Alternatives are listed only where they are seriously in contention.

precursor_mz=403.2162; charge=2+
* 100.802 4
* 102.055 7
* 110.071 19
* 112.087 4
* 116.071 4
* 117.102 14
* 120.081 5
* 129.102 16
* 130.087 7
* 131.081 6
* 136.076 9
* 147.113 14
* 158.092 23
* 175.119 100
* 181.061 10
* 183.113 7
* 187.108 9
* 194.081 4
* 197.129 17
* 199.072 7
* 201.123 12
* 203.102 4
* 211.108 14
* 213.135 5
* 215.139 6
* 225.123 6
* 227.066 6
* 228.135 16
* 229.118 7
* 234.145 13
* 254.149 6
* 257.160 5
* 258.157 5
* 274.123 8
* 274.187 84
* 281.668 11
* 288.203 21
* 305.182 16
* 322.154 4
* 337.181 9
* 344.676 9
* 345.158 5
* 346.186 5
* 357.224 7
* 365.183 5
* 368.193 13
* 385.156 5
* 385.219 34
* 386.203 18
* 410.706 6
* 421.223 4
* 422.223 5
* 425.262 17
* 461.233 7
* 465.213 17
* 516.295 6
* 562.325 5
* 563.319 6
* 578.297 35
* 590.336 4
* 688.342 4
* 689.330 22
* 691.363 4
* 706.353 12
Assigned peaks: y1 147.11, y2 234.15, y3 305.18, y4 465.21, y5 578.30, y6 706.35, b2 228.14, y1-H2O 129.10, y1-NH3 130.09, y6-H2O 688.34, y6-NH3 689.33, y6-H2O^2 344.68, b2-NH3 211.11, internal-LC[+57.0215]A 345.16
Proposed peptide: VQLC[+57.0215]ASK (0.99)
Modified residues: carbamidomethylation on C4 | Elemental formula: C33H60N10O11S | Precursor mass error: +1.8 ppm | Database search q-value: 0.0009 | Taxon: Homo sapiens | Observed mass: 804.418 Da | Order not fixed by the main ion series: none

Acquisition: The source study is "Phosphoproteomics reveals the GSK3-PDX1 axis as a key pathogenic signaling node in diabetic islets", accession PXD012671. Species listed for the study: Homo sapiens and Mus musculus. Proteins were proteolysed with trypsin. The measurements used Q Exactive as the mass spectrometer and HCD for fragmentation.